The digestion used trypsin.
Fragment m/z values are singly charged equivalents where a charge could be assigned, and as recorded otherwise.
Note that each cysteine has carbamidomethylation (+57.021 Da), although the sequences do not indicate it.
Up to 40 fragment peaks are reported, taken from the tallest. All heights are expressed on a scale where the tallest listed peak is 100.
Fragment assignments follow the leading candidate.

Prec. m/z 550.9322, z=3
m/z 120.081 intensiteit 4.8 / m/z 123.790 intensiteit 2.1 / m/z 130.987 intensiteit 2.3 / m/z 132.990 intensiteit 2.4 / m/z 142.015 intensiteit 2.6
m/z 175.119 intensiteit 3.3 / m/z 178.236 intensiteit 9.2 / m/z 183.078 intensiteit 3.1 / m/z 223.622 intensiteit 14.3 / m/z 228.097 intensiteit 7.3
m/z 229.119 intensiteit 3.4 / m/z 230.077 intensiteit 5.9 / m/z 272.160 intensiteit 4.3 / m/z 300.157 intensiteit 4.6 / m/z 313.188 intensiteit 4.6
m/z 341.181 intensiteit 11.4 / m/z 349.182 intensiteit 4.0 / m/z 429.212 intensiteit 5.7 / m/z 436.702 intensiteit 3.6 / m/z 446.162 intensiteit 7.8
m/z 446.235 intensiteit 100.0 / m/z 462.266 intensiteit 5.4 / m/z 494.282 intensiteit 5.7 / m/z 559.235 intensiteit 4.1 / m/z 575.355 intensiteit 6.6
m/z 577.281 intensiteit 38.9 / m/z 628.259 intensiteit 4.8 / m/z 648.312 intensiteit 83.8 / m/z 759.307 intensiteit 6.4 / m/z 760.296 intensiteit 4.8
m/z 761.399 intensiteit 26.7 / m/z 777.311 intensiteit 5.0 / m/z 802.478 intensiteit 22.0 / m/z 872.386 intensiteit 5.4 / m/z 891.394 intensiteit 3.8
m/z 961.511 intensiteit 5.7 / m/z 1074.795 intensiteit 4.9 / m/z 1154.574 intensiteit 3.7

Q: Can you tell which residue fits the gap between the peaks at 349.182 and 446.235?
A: A residue mass of 97.053, that of proline (P), matches the observed gap of 97.053.

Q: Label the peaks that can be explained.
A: y1 175.119 | y4 2+ 223.622 | internal DI 229.119 | b2 230.077 | y3 349.182 | y4-NH3 429.212 | y4 446.235 | b5 559.235 | y5 577.281 | y6 648.312 | y7 761.399 | b7 777.311 | b8-H2O 872.386 | y9 961.511

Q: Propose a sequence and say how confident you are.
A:
  NDTDIMSLLAMPSSR - 0.99